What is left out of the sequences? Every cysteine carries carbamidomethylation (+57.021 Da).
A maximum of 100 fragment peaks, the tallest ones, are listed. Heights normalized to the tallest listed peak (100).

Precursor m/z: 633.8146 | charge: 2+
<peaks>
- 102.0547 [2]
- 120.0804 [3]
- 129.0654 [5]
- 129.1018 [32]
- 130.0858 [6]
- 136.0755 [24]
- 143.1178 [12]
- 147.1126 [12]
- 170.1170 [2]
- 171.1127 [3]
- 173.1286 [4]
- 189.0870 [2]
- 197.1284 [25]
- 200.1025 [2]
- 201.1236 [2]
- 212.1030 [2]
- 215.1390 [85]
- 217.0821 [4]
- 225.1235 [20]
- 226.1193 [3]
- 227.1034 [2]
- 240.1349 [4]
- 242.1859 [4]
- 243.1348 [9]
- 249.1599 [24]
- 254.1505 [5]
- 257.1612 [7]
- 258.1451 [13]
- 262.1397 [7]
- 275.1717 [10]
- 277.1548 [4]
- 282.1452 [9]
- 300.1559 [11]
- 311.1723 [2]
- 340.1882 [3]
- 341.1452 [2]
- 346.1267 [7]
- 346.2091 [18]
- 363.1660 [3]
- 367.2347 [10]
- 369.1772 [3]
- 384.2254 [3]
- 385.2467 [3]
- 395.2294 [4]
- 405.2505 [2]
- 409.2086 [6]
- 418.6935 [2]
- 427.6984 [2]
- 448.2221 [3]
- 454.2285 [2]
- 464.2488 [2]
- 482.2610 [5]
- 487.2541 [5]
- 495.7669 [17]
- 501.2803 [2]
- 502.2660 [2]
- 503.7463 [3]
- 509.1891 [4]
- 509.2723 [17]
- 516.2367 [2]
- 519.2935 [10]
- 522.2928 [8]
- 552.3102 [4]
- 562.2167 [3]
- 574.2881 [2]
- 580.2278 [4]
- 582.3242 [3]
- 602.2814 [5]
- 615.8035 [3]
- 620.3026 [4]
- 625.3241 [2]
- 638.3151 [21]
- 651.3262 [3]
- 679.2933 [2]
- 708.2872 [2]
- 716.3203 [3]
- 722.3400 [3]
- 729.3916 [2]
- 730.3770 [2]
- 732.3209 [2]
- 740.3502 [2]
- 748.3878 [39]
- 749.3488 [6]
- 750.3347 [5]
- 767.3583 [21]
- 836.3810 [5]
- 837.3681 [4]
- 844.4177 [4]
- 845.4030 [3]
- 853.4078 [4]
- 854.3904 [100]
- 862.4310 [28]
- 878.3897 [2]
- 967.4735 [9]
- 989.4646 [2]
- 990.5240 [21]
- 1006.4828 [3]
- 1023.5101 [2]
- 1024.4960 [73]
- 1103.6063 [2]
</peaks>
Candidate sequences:
* EIGLSQ(+0.98)EYAQK - 0.99
Modifications: deamidation on Q6
Monoisotopic mass: 1265.6139 Da
Precursor mass error: +0.6 ppm
Intensity explained: 64%
Cleavages seen: 9 of 10
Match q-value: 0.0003
Observed mass: 1265.615 Da
Residues whose order the peaks leave open: E1-I2
Fragment annotation:
* 147.1126 = y1+
* 275.1717 = y2+
* 346.2091 = y3+
* 509.2723 = y4+
* 638.3151 = y5+
* 767.3583 = y6+
* 854.3904 = y7+
* 427.6984 = y7++
* 967.4735 = y8+
* 1024.4960 = y9+
* 243.1348 = b2+
* 300.1559 = b3+
* 129.1018 = y1-H2O+
* 130.0858 = y1-NH3+
* 257.1612 = y2-H2O+
* 258.1451 = y2-NH3+
* 620.3026 = y5-H2O+
* 749.3488 = y6-H2O+
* 750.3347 = y6-NH3+
* 836.3810 = y7-H2O+
* 837.3681 = y7-NH3+
* 418.6935 = y7-H2O++
* 1006.4828 = y9-H2O+
* 503.7463 = y9-H2O++
* 225.1235 = b2-H2O+
* 282.1452 = b3-H2O+
* 395.2294 = b4-H2O+
* 482.2610 = b5-H2O+
* 740.3502 = b7-H2O+
* 102.0547 = a1+
* 215.1390 = a2+
* 143.1178 = int IG-CO
* 171.1127 = int IG
* 173.1286 = int LS-CO
* 189.0870 = int SQ(+0.98)-CO
* 200.1025 = int AQ
* 201.1236 = int LS
* 217.0821 = int SQ(+0.98)
* 346.1267 = int SQ(+0.98)E
* 363.1660 = int YAQ
* 509.1891 = int SQ(+0.98)EY
* 136.0755 = immonium Y

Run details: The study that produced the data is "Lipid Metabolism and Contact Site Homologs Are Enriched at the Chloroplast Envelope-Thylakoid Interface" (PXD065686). The sample comes from Lathyrus oleraceus. Recorded for this sample: material: chloroplast membrane fraction; extract: sucrose gradient membrane fraction, in-gel tryptic digest. Protein digestion was performed with trypsin. Instrument | Orbitrap Eclipse.